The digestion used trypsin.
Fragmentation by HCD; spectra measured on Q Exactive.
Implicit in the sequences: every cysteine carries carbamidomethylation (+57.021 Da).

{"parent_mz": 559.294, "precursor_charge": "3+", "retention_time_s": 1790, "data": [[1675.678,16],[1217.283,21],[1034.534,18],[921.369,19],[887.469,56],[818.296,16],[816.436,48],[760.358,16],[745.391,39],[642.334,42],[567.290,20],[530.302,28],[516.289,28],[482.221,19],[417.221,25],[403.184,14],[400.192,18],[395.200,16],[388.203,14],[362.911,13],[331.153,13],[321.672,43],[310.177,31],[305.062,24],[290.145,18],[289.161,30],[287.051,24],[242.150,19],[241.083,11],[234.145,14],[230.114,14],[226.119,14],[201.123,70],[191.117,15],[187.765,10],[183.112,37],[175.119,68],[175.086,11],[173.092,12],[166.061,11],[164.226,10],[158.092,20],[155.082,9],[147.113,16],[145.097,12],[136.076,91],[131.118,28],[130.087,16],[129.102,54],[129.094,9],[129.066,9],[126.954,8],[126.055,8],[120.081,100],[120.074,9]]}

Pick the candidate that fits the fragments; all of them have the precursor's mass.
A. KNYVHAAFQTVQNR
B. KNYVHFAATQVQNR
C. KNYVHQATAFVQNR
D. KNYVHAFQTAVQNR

B, peptide KNYVHFAATQVQNR.

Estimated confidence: 99%
Fragment assignments: {"F immonium": 120.081, "Y immonium": 136.076, "int AT-CO": 145.097, "int AT-H2O": 155.082, "y1-NH3": 158.092, "int AT": 173.092, "y1": 175.119, "b2-NH3": 226.119, "int TQ": 230.114, "y2": 289.161, "b5²⁺": 321.672, "b3-H2O": 388.203, "b6²⁺": 395.200, "y3-NH3": 400.192, "y3": 417.221, "y4": 516.289, "b5": 642.334, "y6": 745.391, "y7": 816.436, "y8": 887.469, "y9": 1034.534}